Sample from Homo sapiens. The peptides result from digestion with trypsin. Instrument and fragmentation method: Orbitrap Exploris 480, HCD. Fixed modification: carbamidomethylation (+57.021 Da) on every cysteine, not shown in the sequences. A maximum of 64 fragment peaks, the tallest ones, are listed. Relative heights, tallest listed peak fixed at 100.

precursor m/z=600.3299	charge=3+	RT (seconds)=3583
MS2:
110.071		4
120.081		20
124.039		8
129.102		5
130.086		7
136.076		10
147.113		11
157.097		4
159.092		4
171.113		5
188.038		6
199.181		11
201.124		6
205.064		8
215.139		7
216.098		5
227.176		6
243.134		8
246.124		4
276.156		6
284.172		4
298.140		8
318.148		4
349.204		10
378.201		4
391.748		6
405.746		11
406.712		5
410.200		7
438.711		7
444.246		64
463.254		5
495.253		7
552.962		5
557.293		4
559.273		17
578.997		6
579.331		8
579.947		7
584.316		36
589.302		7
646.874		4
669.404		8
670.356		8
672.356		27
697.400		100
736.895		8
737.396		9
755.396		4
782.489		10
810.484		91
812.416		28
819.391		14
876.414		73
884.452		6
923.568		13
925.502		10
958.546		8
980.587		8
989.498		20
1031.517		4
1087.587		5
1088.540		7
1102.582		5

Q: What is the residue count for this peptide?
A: Number of residues: 16.

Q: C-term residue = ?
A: Lysine (K).

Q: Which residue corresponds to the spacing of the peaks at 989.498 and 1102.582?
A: The spacing of 113.084 matches leucine or isoleucine (L/I), whose residue mass is 113.084.

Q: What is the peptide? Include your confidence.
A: NRELAILLGM[+15.9949]LDPAEK [0.99]

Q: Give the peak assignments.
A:
m/z 147.113: y1
m/z 276.156: y2
m/z 444.246: y4
m/z 559.273: y5
m/z 672.356: y6
m/z 819.391: y7
m/z 410.200: y7^2+
m/z 876.414: y8
m/z 438.711: y8^2+
m/z 989.498: y9
m/z 495.253: y9^2+
m/z 1102.582: y10
m/z 584.316: b5
m/z 697.400: b6
m/z 349.204: b6^2+
m/z 810.484: b7
m/z 405.746: b7^2+
m/z 923.568: b8
m/z 980.587: b9
m/z 129.102: y1-H2O
m/z 130.086: y1-NH3
m/z 755.396: y7-CH4SO
m/z 378.201: y7-CH4SO^2+
m/z 812.416: y8-CH4SO
m/z 406.712: y8-CH4SO^2+
m/z 925.502: y9-CH4SO
m/z 463.254: y9-CH4SO^2+
m/z 669.404: a6
m/z 782.489: a7
m/z 578.997: precursor-CH4SO^3+
m/z 171.113: int(LG)
m/z 199.181: int(IL-CO)
m/z 205.064: int(GM[+15.9949])
m/z 215.139: int(EL-CO)
m/z 227.176: int(IL)
m/z 243.134: int(EL)
m/z 298.140: int(PAE)
m/z 318.148: int(LGM[+15.9949])
m/z 579.331: precursor-CH4SO^3+ isotope

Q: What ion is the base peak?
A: m/z: 697.400 | Ion: b6 | Description: the first 6 residues (NRELAI), charge 1+